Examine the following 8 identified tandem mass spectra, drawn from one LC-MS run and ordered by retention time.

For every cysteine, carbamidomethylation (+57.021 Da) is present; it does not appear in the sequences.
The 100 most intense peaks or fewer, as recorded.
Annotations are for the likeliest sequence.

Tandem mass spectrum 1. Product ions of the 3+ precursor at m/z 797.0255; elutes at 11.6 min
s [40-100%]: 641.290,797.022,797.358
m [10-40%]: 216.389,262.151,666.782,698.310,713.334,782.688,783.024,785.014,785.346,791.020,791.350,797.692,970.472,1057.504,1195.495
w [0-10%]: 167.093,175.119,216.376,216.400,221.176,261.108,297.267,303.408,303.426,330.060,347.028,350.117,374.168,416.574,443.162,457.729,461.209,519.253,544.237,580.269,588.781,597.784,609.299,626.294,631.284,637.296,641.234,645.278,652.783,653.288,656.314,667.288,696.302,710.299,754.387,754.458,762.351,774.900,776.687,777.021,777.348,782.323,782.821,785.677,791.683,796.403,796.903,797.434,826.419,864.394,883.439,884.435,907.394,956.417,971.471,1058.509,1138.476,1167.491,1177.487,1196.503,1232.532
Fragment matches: 175.119 y1, 262.151 y2, 374.168 y3-17, 461.209 b4, 519.253 y4, 588.781 y11-18^2+, 597.784 y11^2+, 626.294 y12^2+, 656.314 y5, 666.782 b13^2+, 667.288 b13^2+ M+1, 696.302 y6-17, 710.299 b14^2+, 713.334 y6, 782.323 b16^2+, 782.821 b16^2+ M+1, 791.020 p-18^3+, 791.350 p-18^3+ M+1, 791.683 p-18^3+ M+2, 797.022 p^3+, 797.358 p^3+ M+1, 797.692 p^3+ M+2, 826.419 y7, 883.439 y8, 884.435 y8 M+1, 907.394 b8, 956.417 y19-17^2+, 970.472 y9, 971.471 y9 M+1, 1057.504 y10, 1058.509 y10 M+1, 1138.476 b11, 1177.487 b12-18, 1195.495 b12, 1196.503 b12 M+1
Peptide candidates:
1. (carb)-SSSRGPYESGSGHSSGLGHQESR (confidence 85%)

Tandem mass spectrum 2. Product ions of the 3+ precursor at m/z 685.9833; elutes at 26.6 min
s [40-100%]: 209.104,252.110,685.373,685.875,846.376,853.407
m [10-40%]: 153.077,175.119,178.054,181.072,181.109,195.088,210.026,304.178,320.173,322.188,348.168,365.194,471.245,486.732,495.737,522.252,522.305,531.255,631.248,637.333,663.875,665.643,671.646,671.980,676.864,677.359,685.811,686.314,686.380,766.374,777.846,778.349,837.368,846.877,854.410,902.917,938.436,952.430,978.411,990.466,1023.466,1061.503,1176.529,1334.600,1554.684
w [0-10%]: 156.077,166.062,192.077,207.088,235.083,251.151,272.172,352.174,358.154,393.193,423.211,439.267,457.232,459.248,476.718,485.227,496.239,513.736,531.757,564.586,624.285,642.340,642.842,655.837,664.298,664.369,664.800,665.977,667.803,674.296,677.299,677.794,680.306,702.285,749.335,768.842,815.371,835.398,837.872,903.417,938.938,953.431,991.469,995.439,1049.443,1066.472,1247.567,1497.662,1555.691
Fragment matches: 153.077 a1, 175.119 y1, 181.072 b1, 181.109 internal AH-28, 195.088 internal HG, 209.104 internal AH, 251.151 internal LH, 252.110 b2, 322.188 internal ALH, 358.154 internal HGY, 365.194 b3, 486.732 y8-18^2+, 495.737 y8^2+, 496.239 y8^2+ M+1, 522.252 y9-18^2+, 522.305 y4, 531.255 y9^2+, 531.757 y9^2+ M+1, 564.586 y15^3+, 624.285 y11^2+, 637.333 y5, 667.803 y12^2+, 680.306 p-17^3+, 749.335 y13^2+, 766.374 y6, 768.842 y14-18^2+, 777.846 y14^2+, 778.349 y14^2+ M+1, 835.398 y7-18, 837.368 y15-18^2+, 837.872 y15-18^2+ M+1, 846.376 y15^2+, 846.877 y15^2+ M+1, 853.407 y7, 854.410 y7 M+1, 902.917 y16^2+, 903.417 y16^2+ M+1, 938.436 y17^2+, 938.938 y17^2+ M+1, 990.466 y8, 991.469 y8 M+1, 995.439 b9, 1061.503 y9, 1066.472 b10, 1176.529 y10, 1247.567 y11, 1334.600 y12, 1497.662 y13, 1554.684 y14, 1555.691 y14 M+1
Peptide candidates:
1. (carb)-HALHGYSADAHSEDFLSR (confidence 85%)

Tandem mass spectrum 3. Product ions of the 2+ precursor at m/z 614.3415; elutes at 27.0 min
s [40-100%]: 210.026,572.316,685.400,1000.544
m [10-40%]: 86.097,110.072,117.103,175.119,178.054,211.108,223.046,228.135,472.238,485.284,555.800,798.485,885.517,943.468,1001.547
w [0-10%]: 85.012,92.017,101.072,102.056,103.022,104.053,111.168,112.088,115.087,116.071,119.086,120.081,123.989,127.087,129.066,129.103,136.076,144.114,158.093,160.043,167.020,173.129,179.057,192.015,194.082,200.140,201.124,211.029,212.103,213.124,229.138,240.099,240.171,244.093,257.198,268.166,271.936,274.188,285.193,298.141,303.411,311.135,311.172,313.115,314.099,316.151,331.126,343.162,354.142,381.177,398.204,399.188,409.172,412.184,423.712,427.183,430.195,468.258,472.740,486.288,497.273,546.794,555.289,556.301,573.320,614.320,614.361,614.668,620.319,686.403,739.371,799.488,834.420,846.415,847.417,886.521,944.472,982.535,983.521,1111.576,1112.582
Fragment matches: 86.097 imm(L/I), 101.072 imm(Q), 112.088 imm(R-17), 158.093 y1-17, 173.129 internal SI-28, 175.119 y1, 200.140 a2, 201.124 internal SI, 211.108 b2-17, 212.103 internal PN, 228.135 b2, 229.138 b2 M+1, 244.093 internal QN(deam), 274.188 y2, 298.141 internal N(deam)SI-18, 311.172 internal PNV, 313.115 internal QN(deam)S-18, 316.151 internal N(deam)SI, 331.126 internal QN(deam)S, 343.162 b3, 398.204 internal SPNV, 412.184 b4-18, 430.195 b4, 468.258 y4-17, 485.284 y4, 486.288 y4 M+1, 555.289 y5-17, 555.800 y10-18^2+, 556.301 y10-18^2+ M+1, 572.316 y5, 573.320 y5 M+1, 685.400 y6, 686.403 y6 M+1, 798.485 y7, 799.488 y7 M+1, 885.517 y8, 886.521 y8 M+1, 982.535 y9-18, 983.521 y9-17, 1000.544 y9, 1001.547 y9 M+1, 1111.576 y10-17, 1112.582 y10-17 M+1
Peptide candidates:
1. VQN(deam)SILSPNVR (confidence 99%)

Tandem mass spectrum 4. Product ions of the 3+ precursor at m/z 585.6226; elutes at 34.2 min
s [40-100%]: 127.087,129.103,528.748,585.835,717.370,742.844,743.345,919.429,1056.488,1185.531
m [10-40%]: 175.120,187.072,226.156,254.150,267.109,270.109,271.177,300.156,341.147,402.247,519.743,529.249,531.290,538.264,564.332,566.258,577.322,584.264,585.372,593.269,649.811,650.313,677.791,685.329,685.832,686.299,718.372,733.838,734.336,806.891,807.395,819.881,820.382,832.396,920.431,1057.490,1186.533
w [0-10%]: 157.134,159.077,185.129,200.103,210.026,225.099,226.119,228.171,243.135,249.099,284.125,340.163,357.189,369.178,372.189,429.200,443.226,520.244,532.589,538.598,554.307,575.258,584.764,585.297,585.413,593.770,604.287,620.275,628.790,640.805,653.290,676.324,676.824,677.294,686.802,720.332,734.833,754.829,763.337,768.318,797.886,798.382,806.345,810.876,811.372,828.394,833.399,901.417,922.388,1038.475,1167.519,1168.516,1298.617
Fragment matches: 127.087 b2-18^2+, 157.134 internal AI-28, 159.077 internal DA-28, 185.129 internal AI, 187.072 internal DA, 225.099 internal HS, 243.135 internal IE, 249.099 internal EH-18, 254.150 b2-17, 267.109 internal EH, 271.177 b2, 300.156 internal DAI, 369.178 b3-17, 402.247 y3, 429.200 internal DAIE, 519.743 b9^2+, 520.244 b9^2+ M+1, 528.748 y8^2+, 529.249 y8^2+ M+1, 531.290 y4, 593.269 y9^2+, 593.770 y9^2+ M+1, 640.805 y10-18^2+, 649.811 y10^2+, 650.313 y10^2+ M+1, 676.324 y11-18^2+, 676.824 y11-18^2+ M+1, 685.329 y11^2+, 685.832 y11^2+ M+1, 717.370 y5, 718.372 y5 M+1, 733.838 y12-18^2+, 734.336 y12-18^2+ M+1, 734.833 y12-18^2+ M+2, 742.844 y12^2+, 743.345 y12^2+ M+1, 819.881 y13-17^2+, 820.382 y13-17^2+ M+1, 828.394 y13^2+, 832.396 y6, 833.399 y6 M+1, 901.417 y7-18, 919.429 y7, 920.431 y7 M+1, 1056.488 y8, 1057.490 y8 M+1, 1167.519 y9-18, 1168.516 y9-18 M+1, 1185.531 y9, 1186.533 y9 M+1, 1298.617 y10
Peptide candidates:
1. VK(carb)DAIEHSDWERNL (confidence 90%)

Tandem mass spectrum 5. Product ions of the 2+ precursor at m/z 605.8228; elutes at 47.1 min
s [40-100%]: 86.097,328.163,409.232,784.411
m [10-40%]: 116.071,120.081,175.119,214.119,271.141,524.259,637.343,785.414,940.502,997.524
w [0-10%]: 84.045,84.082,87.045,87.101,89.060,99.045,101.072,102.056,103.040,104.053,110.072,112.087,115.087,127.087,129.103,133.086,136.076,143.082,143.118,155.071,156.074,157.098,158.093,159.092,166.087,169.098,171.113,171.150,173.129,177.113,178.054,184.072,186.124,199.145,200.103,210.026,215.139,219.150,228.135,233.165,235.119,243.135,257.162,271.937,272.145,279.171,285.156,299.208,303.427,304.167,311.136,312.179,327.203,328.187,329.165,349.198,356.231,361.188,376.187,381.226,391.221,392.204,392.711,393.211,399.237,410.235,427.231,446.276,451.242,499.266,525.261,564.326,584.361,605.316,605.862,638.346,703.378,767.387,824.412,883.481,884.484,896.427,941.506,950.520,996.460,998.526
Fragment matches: 86.097 imm(L/I), 87.101 imm(L/I) M+1, 110.072 imm(H), 112.087 imm(R-17), 120.081 imm(F), 129.103 internal GV-28, 143.118 internal LG-28, 157.098 internal GV, 158.093 y1-17, 171.113 internal LG, 175.119 y1, 186.124 a2, 214.119 b2, 228.135 internal LGG, 235.119 internal PH, 271.141 b3, 272.145 b3 M+1, 304.167 internal GVF, 312.179 y2, 327.203 internal LGGV, 328.163 b4, 329.165 b4 M+1, 361.188 internal GGVF, 376.187 internal FLD, 391.221 y3-18, 392.204 y3-17, 392.711 y6^2+, 393.211 y6^2+ M+1, 399.237 a5, 409.232 y3, 410.235 y3 M+1, 427.231 b5, 499.266 y9^2+, 524.259 y4, 525.261 y4 M+1, 637.343 y5, 638.346 y5 M+1, 767.387 y6-17, 784.411 y6, 785.414 y6 M+1, 883.481 y7, 884.484 y7 M+1, 940.502 y8, 941.506 y8 M+1, 997.524 y9, 998.526 y9 M+1
Peptide candidates:
1. (carb)-GLGGVFLDPHR (confidence 90%)

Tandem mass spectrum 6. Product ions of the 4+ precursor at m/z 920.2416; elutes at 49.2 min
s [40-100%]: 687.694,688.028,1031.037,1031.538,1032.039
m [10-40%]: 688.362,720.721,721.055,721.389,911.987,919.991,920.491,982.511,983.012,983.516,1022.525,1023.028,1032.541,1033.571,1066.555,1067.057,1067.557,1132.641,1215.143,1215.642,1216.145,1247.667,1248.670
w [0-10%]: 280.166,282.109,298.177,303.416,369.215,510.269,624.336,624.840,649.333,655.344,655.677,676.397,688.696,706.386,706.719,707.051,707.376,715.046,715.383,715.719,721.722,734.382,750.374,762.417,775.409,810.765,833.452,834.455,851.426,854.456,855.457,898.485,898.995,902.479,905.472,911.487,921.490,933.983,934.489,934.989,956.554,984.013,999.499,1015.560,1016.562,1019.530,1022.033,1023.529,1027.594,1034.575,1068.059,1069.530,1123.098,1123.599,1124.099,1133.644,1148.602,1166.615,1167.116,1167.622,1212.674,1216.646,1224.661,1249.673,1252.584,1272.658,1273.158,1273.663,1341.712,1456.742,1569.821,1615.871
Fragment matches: 280.166 internal PSI-18, 298.177 internal PSI, 369.215 internal PSIA, 510.269 y9^2+, 624.336 b12^2+, 624.840 b12^2+ M+1, 649.333 b6, 655.344 y18^3+, 655.677 y18^3+ M+1, 687.694 y19^3+, 688.028 y19^3+ M+1, 688.362 y19^3+ M+2, 688.696 y19^3+ M+3, 707.376 b14-18^2+, 762.417 b7, 775.409 y7, 833.452 b8, 834.455 b8 M+1, 902.479 b9-18, 905.472 y16^2+, 933.983 y17^2+, 934.489 y17^2+ M+1, 934.989 y17^2+ M+2, 982.511 y18^2+, 983.012 y18^2+ M+1, 983.516 y18^2+ M+2, 984.013 y18^2+ M+3, 1015.560 b10-18, 1016.562 b10-18 M+1, 1019.530 y9, 1022.033 y19-18^2+, 1022.525 y19-17^2+, 1023.028 y19-17^2+ M+1, 1023.529 y19-17^2+ M+2, 1031.037 y19^2+, 1031.538 y19^2+ M+1, 1032.039 y19^2+ M+2, 1032.541 y19^2+ M+3, 1033.571 b10, 1034.575 b10 M+1, 1066.555 y20^2+, 1067.057 y20^2+ M+1, 1067.557 y20^2+ M+2, 1068.059 y20^2+ M+3, 1123.098 y21^2+, 1123.599 y21^2+ M+1, 1124.099 y21^2+ M+2, 1132.641 b11, 1133.644 b11 M+1, 1166.615 y22^2+, 1167.116 y22^2+ M+1, 1167.622 y22^2+ M+2, 1215.143 y23^2+, 1215.642 y23^2+ M+1, 1216.145 y23^2+ M+2, 1216.646 y23^2+ M+3, 1247.667 b12, 1248.670 b12 M+1, 1249.673 b12 M+2, 1272.658 y24^2+, 1273.158 y24^2+ M+1, 1273.663 y24^2+ M+2, 1569.821 y30-18^2+, 1615.871 b16
Peptide candidates:
1. VPSVHELASLVDPSIAPPGPTLREGHPFTNVQSAR as its M+2 isotope (confidence 90%)

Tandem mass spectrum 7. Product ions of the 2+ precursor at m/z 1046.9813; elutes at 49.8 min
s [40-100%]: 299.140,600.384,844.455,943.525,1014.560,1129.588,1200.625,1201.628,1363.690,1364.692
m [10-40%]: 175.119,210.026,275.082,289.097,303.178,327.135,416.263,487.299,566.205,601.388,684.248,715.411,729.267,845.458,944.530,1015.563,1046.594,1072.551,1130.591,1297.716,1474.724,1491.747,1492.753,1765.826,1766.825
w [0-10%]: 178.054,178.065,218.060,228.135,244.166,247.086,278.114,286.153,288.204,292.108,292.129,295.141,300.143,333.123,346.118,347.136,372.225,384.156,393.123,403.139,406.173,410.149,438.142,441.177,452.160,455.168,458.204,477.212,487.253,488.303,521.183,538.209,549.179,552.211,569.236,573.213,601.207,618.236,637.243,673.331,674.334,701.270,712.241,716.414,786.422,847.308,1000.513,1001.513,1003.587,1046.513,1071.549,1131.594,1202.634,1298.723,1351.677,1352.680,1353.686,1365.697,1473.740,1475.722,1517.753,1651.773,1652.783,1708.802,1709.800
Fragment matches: 175.119 y1, 218.060 internal GC, 275.082 internal GGC, 278.114 internal YGG, 286.153 y2-17, 289.097 internal CQ, 292.129 internal QY, 299.140 a2, 300.143 a2 M+1, 303.178 y2, 327.135 b2, 346.118 internal GCQ, 384.156 b3, 403.139 internal GGCQ, 416.263 y3, 441.177 b4, 452.160 internal CQY, 487.299 y4, 488.303 y4 M+1, 573.213 a5, 600.384 y5, 601.207 b5, 601.388 y5 M+1, 701.270 a6, 712.241 b6-17, 715.411 y6, 716.414 y6 M+1, 729.267 b6, 844.455 y7, 845.458 y7 M+1, 943.525 y8, 944.530 y8 M+1, 1014.560 y9, 1015.563 y9 M+1, 1129.588 y10, 1130.591 y10 M+1, 1131.594 y10 M+2, 1200.625 y11, 1201.628 y11 M+1, 1202.634 y11 M+2, 1363.690 y12, 1364.692 y12 M+1, 1365.697 y12 M+2, 1473.740 y13-18, 1474.724 y13-17, 1475.722 y13-17 M+1, 1491.747 y13, 1492.753 y13 M+1, 1651.773 y14, 1652.783 y14 M+1, 1708.802 y15, 1709.800 y15 M+1, 1765.826 y16, 1766.825 y16 M+1
Peptide candidates:
1. YYGGCQYADAVEDLAIQR as its M+1 isotope (confidence 99%)

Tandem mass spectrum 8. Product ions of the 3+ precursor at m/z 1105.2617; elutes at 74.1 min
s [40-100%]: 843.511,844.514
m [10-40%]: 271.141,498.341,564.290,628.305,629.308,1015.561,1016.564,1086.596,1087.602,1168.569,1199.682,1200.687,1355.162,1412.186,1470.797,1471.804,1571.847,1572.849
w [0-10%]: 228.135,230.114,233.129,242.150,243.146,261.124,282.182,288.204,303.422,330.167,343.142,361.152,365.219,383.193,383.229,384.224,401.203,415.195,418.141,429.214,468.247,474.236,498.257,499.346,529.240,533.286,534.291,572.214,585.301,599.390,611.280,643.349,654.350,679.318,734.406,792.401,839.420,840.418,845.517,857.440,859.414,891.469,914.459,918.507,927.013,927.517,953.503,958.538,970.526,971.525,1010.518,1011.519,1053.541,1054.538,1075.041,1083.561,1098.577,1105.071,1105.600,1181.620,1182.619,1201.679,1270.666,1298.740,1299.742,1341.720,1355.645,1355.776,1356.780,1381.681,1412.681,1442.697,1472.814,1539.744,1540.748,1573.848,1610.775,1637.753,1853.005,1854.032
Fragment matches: 228.135 internal LN, 230.114 internal TQ, 233.129 internal PY-28, 242.150 internal QL, 261.124 internal PY, 282.182 internal PAL, 288.204 y2, 330.167 internal ISE, 365.219 y6-17^2+, 383.193 b4-18, 383.229 internal PALT, 401.203 b4, 429.214 internal PYPA, 498.257 internal PALTN(deam), 498.341 y4, 499.346 y4 M+1, 599.390 y5, 643.349 internal PYPALT, 839.420 b8-18, 840.418 b8-18 M+1, 843.511 y7, 844.514 y7 M+1, 845.517 y7 M+2, 857.440 b8, 918.507 y18-17^2+, 927.013 y18^2+, 927.517 y18^2+ M+1, 953.503 b9-17, 958.538 y8, 970.526 b9, 971.525 b9 M+1, 1010.518 b10-17, 1011.519 b10-17 M+1, 1015.561 y9, 1016.564 y9 M+1, 1086.596 y10, 1087.602 y10 M+1, 1098.577 b11, 1181.620 b12-18, 1182.619 b12-18 M+1, 1199.682 y11, 1200.687 y11 M+1, 1298.740 y12, 1299.742 y12 M+1, 1355.776 y13, 1356.780 y13 M+1, 1470.797 y14, 1471.804 y14 M+1, 1472.814 y14 M+2, 1571.847 y15, 1572.849 y15 M+1, 1573.848 y15 M+2, 1853.005 y18
Peptide candidates:
1. AISELNTQLGATPYPALTN(deam)GVLAGDPFTPILR as its M+2 isotope (confidence 90%)

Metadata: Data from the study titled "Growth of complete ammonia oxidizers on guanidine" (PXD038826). The sample under study is from Candidatus Nitrospira inopinata. The peptides come from proteins digested with trypsin. Peptides were fragmented with HCD and the spectra were recorded on Q Exactive HF.